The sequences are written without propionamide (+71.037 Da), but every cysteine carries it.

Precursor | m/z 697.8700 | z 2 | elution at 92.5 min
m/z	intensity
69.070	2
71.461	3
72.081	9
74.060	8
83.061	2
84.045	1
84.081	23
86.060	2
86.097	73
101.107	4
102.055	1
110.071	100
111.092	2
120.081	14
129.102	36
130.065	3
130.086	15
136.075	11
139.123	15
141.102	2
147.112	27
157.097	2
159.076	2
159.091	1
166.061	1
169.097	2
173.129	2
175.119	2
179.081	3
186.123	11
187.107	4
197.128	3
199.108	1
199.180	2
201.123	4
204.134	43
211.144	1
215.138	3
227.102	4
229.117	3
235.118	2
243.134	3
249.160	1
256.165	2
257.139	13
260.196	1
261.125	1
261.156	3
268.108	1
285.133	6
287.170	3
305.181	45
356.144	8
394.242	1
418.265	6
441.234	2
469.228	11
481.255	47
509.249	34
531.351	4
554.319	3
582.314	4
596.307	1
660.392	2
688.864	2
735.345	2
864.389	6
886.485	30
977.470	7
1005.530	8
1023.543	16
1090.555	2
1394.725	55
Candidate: no reliable match

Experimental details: The specimen is from Homo sapiens. Experimental condition: strain: SH-SY5Y; material: cell lysate tryptic digest (pooled, untreated cells); treatment: tyrosinase conversion; dose: tyrosinase:peptide 1:1. Enzymatic digestion was performed using trypsin. The measurements were made on Q Exactive.